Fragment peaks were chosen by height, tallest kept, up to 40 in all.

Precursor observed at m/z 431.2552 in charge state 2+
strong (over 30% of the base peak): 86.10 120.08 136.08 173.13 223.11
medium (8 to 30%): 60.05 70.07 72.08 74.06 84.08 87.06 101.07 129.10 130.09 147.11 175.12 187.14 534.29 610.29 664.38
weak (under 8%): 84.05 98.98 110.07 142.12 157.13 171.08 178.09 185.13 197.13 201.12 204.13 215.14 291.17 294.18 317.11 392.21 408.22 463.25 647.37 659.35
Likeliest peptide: LTLAATSGK (prob. 0.99)
Mods: none; Molecular formula: C37H68N10O13; Calculated mass: 860.4967 Da; Error: -1.0 ppm; Share of listed intensity explained: 43%; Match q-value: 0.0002; Source protein: CASP-like protein 1B1 (At5g44550, Q9FI10); Order not shown by the fragments: L1-T2
Peaks accounted for: 60.05 = S immonium; 74.06 = T immonium; 84.08 = K-NH3 immonium; 86.10 = L/I immonium; 129.10 = y1-H2O; 130.09 = y1-NH3; 147.11 = y1; 187.14 = a2; 197.13 = b2-H2O; 204.13 = y2; 215.14 = b2; 291.17 = y3; 392.21 = y4; 463.25 = y5; 534.29 = y6; 647.37 = y7

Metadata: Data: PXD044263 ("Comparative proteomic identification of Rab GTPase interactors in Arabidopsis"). This sample is of Arabidopsis thaliana origin. Sample conditions: strain: Col-0; material: roots; treatment: naphthyl acetic acid; dose: 5 µM; time: 3 days after treatment (17 days growth); medium: 0.3x Murashige and Skoog, 1% sucrose, liquid; extract: anti-GFP co-immunoprecipitation of crosslinked microsomes. Digestion was done with trypsin. Data were collected on Q Exactive.